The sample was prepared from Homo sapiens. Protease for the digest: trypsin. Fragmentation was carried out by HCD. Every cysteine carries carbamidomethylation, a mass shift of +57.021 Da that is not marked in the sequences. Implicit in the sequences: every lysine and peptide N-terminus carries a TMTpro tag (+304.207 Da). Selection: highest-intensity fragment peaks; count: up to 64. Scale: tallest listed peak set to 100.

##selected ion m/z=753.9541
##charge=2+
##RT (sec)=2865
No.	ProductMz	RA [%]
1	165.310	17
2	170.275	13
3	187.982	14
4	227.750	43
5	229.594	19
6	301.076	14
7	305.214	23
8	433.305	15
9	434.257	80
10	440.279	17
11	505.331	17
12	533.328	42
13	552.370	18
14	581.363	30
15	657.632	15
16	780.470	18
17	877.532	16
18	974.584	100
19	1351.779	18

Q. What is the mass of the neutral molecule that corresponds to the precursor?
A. The expression (m/z − 1.00728) × 2 evaluates to 1505.894 Da.

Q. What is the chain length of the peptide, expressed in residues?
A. Its length is 8 residues.

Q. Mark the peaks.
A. 552.370 [y2 +TK], 780.470 [y4 +DL], 877.532 [y5 +P], 974.584 [y6 +P], 434.257 [b1 +E], 533.328 [b2 +V], 505.331 [a2], 305.214 [tag ion]

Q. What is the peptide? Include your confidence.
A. EVPPDLTK (0.98)

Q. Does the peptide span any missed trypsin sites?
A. No missed sites.